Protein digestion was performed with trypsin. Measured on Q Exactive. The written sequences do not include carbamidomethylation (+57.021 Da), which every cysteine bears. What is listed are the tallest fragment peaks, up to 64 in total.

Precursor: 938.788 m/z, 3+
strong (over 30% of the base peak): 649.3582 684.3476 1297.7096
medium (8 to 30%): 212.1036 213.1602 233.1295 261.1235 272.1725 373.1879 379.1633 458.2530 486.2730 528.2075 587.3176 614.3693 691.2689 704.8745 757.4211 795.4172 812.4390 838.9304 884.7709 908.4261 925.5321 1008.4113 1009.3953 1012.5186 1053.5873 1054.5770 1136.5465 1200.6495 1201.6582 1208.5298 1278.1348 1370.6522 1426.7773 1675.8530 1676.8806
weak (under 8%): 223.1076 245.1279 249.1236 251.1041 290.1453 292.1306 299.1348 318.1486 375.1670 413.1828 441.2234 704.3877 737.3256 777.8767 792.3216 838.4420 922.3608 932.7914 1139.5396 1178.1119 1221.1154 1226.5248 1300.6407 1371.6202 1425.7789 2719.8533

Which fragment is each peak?
212.1036 [int. PN], 223.1076 [int. SY-CO], 233.1295 [a2], 245.1279 [int. PF], 249.1236 [int. TF], 251.1041 [int. SY], 261.1235 [b2], 272.1725 [y2], 292.1306 [int. YQ], 299.1348 [int. PNS], 373.1879 [int. QPF], 375.1670 [b3], 379.1633 [int. SYQ], 413.1828 [int. PEW], 441.2234 [y3-NH3], 458.2530 [y3], 486.2730 [int. PFQL], 528.2075 [int. PNSND], 614.3693 [int. PFQLK], 649.3582 [y10^2], 684.3476 [y5], 691.2689 [b6], 704.3877 [y11-H2O^2], 704.8745 [y11-NH3^2], 792.3216 [b7], 795.4172 [y6-NH3], 812.4390 [y6], 838.4420 [y13^2], 922.3608 [b8-NH3], 925.5321 [y7], 932.7914 [precursor-H2O^3], 1008.4113 [b9-H2O], 1009.3953 [b9-NH3], 1053.5873 [y8], 1200.6495 [y9], 1201.6582 [y9 iso1], 1208.5298 [b11-H2O], 1226.5248 [b11], 1297.7096 [y10], 1425.7789 [y11], 1426.7773 [y11 iso1], 1675.8530 [y13]

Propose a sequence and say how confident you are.
  YPNSNDTFSISYQPFQLKPEWPR 0.99

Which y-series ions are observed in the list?
y2, y3, y5, y6, y7, y8, y9, y10, y11 and y13.

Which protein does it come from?
DSBA-like thioredoxin domain-containing protein (MDCFG202_LOCUS211550, A0A9N8NN86, Gibberella zeae), residues 35 to 57 (not unique: other genes encoding it, 1).